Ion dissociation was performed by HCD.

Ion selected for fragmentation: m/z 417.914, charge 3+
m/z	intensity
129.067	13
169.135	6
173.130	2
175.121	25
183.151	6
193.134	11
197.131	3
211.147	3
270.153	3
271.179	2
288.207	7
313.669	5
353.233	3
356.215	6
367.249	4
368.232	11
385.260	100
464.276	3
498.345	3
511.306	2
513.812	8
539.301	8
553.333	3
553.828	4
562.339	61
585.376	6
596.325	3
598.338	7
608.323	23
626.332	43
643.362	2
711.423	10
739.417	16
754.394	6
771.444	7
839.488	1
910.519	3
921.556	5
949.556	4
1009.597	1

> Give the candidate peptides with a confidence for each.
GAPVRGESIPIR
Posterior probability: 0.99

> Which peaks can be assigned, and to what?
129.067  b2
169.135  int PV-28
175.121  y1
183.151  int IP-28
193.134  y3^2
197.131  int PV
211.147  int IP
271.179  y2-17
288.207  y2
353.233  int PVR
367.249  y3-18
368.232  y3-17
385.260  y3
464.276  y8^2
498.345  y4
513.812  y9^2
539.301  int PVRGE
553.333  y10-18^2
553.828  y10-17^2
562.339  y10^2
585.376  y5
626.332  int PVRGES
754.394  b8
771.444  y7
910.519  y8-17
1009.597  y9-17